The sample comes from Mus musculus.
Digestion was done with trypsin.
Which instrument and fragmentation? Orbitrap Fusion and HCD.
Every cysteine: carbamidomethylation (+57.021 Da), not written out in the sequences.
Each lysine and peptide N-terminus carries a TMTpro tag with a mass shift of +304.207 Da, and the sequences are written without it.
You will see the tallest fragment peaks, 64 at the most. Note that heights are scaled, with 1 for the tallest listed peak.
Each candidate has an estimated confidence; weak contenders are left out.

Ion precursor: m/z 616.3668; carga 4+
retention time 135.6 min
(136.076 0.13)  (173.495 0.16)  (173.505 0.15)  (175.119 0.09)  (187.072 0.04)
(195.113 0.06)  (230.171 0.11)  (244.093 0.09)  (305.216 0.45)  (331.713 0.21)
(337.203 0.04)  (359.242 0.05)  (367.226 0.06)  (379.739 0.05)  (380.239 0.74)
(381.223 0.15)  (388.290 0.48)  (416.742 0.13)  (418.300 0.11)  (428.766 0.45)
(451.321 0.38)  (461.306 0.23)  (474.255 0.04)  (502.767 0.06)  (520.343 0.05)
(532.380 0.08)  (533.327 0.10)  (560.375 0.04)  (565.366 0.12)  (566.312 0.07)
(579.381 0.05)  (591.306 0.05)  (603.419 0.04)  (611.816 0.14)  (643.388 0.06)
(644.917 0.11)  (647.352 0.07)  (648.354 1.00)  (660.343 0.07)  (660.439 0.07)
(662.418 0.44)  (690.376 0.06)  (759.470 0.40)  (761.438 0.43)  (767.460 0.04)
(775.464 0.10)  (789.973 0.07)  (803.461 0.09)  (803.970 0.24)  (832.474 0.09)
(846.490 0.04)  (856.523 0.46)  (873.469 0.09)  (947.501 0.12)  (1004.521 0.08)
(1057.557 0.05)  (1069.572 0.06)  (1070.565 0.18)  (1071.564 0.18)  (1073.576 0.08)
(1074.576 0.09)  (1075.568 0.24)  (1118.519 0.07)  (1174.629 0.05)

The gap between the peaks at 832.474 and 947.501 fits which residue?
The observed gap, 115.027, agrees with the residue mass of aspartate (D), 115.027.

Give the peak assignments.
y1 +K (451.321), y2 +N (565.366), y3 +P (662.418), y3 2+ (331.713), y4 +P (759.470), y4 2+ (380.239), y5 +P (856.523), y5 2+ (428.766), y6 2+ +K (644.917), b1 +I (418.300), b2 +D (533.327), b3 +D (648.354), b4 +I (761.438), b5 +A (832.474), b6 +D (947.501), b7 +G (1004.521), b8 +A (1075.568), b9 +V (1174.629), b10 2+ +K (803.970), b8-H2O (1057.557), internal AD (187.072), internal PP (195.113), internal ADG (244.093), internal VK (532.380), internal AVK (603.419), internal GAVK (660.439), whole tag (305.216)

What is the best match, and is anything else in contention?
* IDDIADGAVKPPPNK - 99%

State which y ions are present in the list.
y1, y2, y3, y4, y5 and y6.